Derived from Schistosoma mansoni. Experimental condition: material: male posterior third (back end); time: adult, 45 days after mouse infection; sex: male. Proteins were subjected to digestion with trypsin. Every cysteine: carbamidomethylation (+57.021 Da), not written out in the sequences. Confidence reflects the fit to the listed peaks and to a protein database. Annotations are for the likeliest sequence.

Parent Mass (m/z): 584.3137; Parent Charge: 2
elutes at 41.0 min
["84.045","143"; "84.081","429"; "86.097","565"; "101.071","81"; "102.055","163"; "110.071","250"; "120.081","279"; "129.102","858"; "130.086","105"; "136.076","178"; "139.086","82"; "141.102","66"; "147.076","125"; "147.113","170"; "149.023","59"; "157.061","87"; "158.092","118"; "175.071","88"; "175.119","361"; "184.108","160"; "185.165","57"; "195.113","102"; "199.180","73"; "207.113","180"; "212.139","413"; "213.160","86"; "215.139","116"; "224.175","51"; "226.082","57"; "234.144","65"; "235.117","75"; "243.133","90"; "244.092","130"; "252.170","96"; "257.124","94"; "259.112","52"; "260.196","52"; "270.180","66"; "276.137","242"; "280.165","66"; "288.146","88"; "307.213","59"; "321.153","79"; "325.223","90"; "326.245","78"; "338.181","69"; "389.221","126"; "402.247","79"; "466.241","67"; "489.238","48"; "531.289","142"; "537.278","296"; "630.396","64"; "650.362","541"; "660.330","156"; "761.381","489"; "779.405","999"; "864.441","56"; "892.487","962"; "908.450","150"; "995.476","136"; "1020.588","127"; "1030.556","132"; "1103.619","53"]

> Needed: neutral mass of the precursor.
Subtract 1.00728 from the m/z and multiply the result by 2: 1166.613 Da.

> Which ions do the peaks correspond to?
m/z 84.045: E-H2O immonium
m/z 84.081: K-NH3 immonium
m/z 86.097: L/I immonium
m/z 101.071: Q immonium
m/z 102.055: E immonium
m/z 136.076: Y immonium
m/z 158.092: y1-NH3
m/z 175.119: y1
m/z 212.139: b2-CH4SO
m/z 215.139: int. LE-CO
m/z 243.133: int. LE
m/z 259.112: b2-NH3
m/z 276.137: b2
m/z 321.153: y2-NH3
m/z 325.223: b3-CH4SO
m/z 338.181: y2
m/z 389.221: b3
m/z 466.241: y3
m/z 537.278: y4
m/z 650.362: y5
m/z 779.405: y6
m/z 892.487: y7
m/z 1020.588: y8

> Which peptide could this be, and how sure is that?
M[Oxidation]KLELAQYR
Probability correct: 0.99
Apparently also in the isolation window: SSSFTEENLR (2+), giving b2 175.071, y3 402.247, y4 531.289, y5 660.330, y6 761.381, y7 908.450, y8 995.476